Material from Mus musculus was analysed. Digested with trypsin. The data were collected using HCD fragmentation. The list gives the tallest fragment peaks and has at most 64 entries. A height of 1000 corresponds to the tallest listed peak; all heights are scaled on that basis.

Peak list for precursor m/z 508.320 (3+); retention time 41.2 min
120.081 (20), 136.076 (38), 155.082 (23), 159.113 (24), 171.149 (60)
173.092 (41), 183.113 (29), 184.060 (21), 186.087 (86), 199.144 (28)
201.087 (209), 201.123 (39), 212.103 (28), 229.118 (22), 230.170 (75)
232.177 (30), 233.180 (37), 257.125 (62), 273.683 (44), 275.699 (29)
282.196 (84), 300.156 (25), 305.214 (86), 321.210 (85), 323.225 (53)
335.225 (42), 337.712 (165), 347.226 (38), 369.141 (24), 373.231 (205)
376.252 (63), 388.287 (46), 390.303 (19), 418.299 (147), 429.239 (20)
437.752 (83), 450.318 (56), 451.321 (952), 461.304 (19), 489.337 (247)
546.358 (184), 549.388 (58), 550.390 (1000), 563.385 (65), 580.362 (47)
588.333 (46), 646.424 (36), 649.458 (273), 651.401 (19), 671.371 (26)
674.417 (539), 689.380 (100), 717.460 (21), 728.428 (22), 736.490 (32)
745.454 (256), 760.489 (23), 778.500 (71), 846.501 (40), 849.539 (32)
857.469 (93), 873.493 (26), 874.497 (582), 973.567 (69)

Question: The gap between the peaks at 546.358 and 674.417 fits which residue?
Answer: Peak-to-peak difference 128.059; matches glutamine (Q), residue mass 128.059.

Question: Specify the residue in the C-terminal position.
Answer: Lysine (K)

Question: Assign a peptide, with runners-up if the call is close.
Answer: [+304.2071]-LAGQAEVVK[+304.2071]
ID confidence: very high

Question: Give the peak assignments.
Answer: int VV-CO 171.149; int AE-CO 173.092; int GQ 186.087; int VV 199.144; int AE 201.087; int EV-CO 201.123; int EV 229.118; int AGQ 257.125; y2²⁺ 275.699; int AEV 300.156; intact tag 305.214; a1 390.303; b1 418.299; y1 451.321; b2 489.337; b3 546.358; y2 550.390; a4 646.424; y3 649.458; b4 674.417; a5 717.460; b5-NH3 728.428; b5 745.454; y4-H2O 760.489; y4 778.500; a6 846.501; y5 849.539; b6-NH3 857.469; b6 874.497; b7 973.567

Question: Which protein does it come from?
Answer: Ankyrin-2 (Ank2, Q8C8R3), residues 106 to 114 (shared; other genes: 1).

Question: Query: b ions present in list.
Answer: b1, b2, b3, b4, b5, b6 and b7.